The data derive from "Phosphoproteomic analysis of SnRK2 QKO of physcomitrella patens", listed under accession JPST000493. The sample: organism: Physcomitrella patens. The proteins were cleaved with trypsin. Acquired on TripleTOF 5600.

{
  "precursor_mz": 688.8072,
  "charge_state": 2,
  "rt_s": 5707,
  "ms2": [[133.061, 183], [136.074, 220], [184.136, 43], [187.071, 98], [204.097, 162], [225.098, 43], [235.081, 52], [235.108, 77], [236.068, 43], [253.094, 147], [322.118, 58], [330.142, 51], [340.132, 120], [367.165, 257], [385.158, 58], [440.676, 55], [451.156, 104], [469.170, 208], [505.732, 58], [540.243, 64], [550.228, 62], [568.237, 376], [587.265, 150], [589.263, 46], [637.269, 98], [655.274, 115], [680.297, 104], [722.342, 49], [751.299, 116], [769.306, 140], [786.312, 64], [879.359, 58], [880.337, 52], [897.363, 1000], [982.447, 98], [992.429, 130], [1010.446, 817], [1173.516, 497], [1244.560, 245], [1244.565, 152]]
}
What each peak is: 133.061 (y1), 136.074 (immonium Y), 187.071 (y2-17), 204.097 (y2), 225.098 (a2), 235.081 (b2-18), 235.108 (internal YA), 253.094 (b2), 322.118 (b3-18), 330.142 (internal SNQ), 340.132 (b3), 367.165 (y3), 385.158 (b7^2), 440.676 (b8-17^2), 451.156 (b4-18), 469.170 (b4), 505.732 (b9^2), 540.243 (a5), 550.228 (b5-18), 568.237 (b5), 587.265 (b10^2), 637.269 (b6-18), 655.274 (b6), 680.297 (parent-17^2), 722.342 (y6), 751.299 (b7-18), 769.306 (b7), 879.359 (b8-18), 880.337 (b8-17), 897.363 (b8), 992.429 (b9-18), 1010.446 (b9), 1173.516 (b10), 1244.560 (b11)
Rank 1: DHSEVSNQLYAN
Match confidence: 0.99
Alternative assignments: n/a
Elemental formula: C57H85N17O23; Theoretical neutral mass: 1375.6004 Da; Precursor mass error: -0.4 ppm; Explained intensity: 93%; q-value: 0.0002; Order taken from the database: D1-H2